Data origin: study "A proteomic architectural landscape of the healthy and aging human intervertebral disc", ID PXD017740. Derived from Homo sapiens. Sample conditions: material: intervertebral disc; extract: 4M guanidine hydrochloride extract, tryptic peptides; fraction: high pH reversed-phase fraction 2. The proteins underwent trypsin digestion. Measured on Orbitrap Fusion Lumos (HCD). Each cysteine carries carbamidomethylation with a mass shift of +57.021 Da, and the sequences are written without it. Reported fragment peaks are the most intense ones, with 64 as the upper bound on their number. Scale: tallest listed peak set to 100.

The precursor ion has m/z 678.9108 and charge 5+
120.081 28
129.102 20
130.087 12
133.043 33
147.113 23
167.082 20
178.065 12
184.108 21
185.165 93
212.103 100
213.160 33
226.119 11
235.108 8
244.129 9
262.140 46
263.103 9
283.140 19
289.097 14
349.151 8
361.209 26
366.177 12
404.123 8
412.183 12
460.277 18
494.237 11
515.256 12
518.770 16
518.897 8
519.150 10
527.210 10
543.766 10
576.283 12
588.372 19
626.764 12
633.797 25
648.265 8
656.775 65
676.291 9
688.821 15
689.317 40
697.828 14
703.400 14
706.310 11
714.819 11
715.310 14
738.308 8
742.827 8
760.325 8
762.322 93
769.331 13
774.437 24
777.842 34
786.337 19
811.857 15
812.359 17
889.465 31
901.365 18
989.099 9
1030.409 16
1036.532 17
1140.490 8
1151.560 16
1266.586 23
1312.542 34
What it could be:
1. LVPNPGQEDADRDGVGDVCQDDFDADKVVDK with an M+2 precursor: 0.95
Monoisotopic mass: 3387.5161 Da
Bonds covered: 15 of 30
Precursor neutral mass: 3389.518 Da (M+2 peak)
Fragment matches:
120.08  immonium F
129.10  y1-H2O+
130.09  y1-NH3+
133.04  immonium C(cam)
147.11  y1+
184.11  int PN-CO
185.17  a2+
212.10  int PN
213.16  b2+
235.11  int DF-CO
244.13  y2-H2O+
262.14  y2+
263.10  int DF
283.14  int PGQ
289.10  int CQ
361.21  y3+
366.18  int PNPG
404.12  int CQD
412.18  int PGQE
460.28  y4+
494.24  int PNPGQ
518.77  y9++
518.90  y13+++
519.15  int CQDD
527.21  int PGQED
576.28  y10++
588.37  y5+
633.80  y11++
688.82  y12-H2O++
689.32  y12-NH3++
697.83  y12++
703.40  y6+
769.33  y13-NH3++
774.44  y7+
777.84  y13++
889.47  y8+
989.10  y27+++
1036.53  y9+
1151.56  y10+
1266.59  y11+